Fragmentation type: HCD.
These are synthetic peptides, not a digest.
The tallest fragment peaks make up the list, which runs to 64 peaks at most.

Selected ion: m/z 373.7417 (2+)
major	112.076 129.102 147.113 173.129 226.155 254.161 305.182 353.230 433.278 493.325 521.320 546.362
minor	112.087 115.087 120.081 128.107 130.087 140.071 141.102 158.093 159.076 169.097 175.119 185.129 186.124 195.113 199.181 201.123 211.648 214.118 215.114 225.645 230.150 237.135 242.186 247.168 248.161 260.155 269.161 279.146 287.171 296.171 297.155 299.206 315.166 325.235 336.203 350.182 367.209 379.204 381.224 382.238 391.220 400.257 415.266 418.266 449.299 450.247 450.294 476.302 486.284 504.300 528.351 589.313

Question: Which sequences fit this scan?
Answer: SILKGTK [high, 99%]

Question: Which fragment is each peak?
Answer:
  129.102 y1-H2O
  130.087 y1-NH3
  147.113 y1
  173.129 a2
  201.123 b2
  230.150 y2-H2O
  248.161 y2
  287.171 y3-H2O
  299.206 int. LKG
  305.182 y3
  400.257 int. LKGT
  415.266 y4-H2O
  433.278 y4
  528.351 y5-H2O
  546.362 y5

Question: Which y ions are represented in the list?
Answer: y1, y2, y3, y4 and y5.

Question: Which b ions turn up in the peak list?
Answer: b2.